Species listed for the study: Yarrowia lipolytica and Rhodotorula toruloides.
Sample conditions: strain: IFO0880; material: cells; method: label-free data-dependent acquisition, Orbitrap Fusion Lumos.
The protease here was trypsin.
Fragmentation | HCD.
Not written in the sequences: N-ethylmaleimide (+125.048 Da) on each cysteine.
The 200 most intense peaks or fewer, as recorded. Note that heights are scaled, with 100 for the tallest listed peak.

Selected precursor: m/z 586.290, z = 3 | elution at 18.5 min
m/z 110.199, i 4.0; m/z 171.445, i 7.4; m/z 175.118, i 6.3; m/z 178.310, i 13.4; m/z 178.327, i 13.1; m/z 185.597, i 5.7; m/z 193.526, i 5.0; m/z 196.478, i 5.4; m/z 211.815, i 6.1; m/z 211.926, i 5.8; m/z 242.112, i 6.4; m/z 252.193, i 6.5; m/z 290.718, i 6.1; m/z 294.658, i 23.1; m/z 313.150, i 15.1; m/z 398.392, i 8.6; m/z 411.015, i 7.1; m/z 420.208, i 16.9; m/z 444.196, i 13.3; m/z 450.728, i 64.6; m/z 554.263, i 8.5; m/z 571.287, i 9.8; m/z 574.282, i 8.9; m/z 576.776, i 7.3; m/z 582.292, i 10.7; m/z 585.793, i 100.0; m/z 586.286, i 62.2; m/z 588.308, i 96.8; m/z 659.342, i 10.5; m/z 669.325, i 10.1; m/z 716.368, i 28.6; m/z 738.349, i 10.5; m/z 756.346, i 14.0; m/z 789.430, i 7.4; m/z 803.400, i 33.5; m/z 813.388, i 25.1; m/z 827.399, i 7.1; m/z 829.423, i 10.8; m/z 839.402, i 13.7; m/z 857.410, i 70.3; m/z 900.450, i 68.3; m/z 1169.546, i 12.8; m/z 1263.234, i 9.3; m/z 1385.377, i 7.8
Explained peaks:
- 175.118: y1 +R
- 588.308: y6
- 294.658: y6²⁺
- 659.342: y7 +A
- 716.368: y8 +G
- 803.400: y9 +S
- 900.450: y10 +P
- 450.728: y10²⁺
- 582.292: b6
- 669.325: b7 +S
- 857.410: b9 +ST
- 1169.546: b13
- 571.287: y6-NH3
- 738.349: b8-H2O
- 839.402: b9-H2O
- 420.208: b9-H2O²⁺
- 576.776: b13-NH3²⁺
- 586.286: precursor³⁺
- 242.112: internal-PSG
- 313.150: internal-PSGA
Best candidate: VGRGPDSSTPSGAPATGSR, 90%
Modified residues: none
Theoretical neutral mass: 1755.8500 Da
Backbone bonds with an ion: 8 of 18
From protein: DASH complex subunit ASK1 (FGENESH: predicted gene_1.450, A0A0K3C4M6)
Location: 283-301
Neutral mass: 1755.848 Da